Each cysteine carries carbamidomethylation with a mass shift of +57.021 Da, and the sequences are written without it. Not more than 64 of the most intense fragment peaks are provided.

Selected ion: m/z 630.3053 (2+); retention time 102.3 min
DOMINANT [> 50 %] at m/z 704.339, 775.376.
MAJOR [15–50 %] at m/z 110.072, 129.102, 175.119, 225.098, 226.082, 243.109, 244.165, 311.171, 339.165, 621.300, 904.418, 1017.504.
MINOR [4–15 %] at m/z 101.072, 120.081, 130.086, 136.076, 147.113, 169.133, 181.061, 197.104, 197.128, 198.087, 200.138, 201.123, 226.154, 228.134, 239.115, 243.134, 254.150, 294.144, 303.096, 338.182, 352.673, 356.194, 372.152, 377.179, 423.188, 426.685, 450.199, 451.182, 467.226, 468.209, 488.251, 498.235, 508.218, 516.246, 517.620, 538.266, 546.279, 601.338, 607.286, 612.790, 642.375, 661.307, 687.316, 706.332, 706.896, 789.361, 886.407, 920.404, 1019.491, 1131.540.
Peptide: QNLEAPVMSDR (99%)
Mods: none; Elemental formula: C51H86N16O19S; Monoisotopic mass: 1258.5976 Da; Bond coverage: 9 of 10; Protein: Probable inactive serine protease 37 (PRSS37, A4D1T9); Species: Homo sapiens; Order taken from the database: S9-D10
Annotated peaks:
| m/z | ion |
|---|---|
| 101.072 | a1 |
| 169.133 | internal-PV-CO |
| 175.119 | y1 |
| 197.128 | internal-PV |
| 200.138 | internal-NL-CO |
| 225.098 | b2-H2O |
| 226.082 | b2-NH3 |
| 228.134 | internal-NL |
| 243.109 | b2 |
| 243.134 | internal-LE |
| 338.182 | b3-H2O |
| 339.165 | b3-NH3 |
| 352.673 | y6++ |
| 356.194 | b3 |
| 377.179 | y3 |
| 467.226 | b4-H2O |
| 468.209 | b4-NH3 |
| 508.218 | y4 |
| 538.266 | b5-H2O |
| 607.286 | y5 |
| 621.300 | p-H2O++ |
| 687.316 | y6-NH3 |
| 704.339 | y6 |
| 775.376 | y7 |
| 886.407 | y8-H2O |
| 904.418 | y8 |
| 1017.504 | y9 |
| 1131.540 | y10 |

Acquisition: Sample from Homo sapiens. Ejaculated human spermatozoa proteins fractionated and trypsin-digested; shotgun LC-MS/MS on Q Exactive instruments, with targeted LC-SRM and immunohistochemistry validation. Sample details: material: ejaculated spermatozoa. Protein cleavage by trypsin. The fragments were produced by HCD.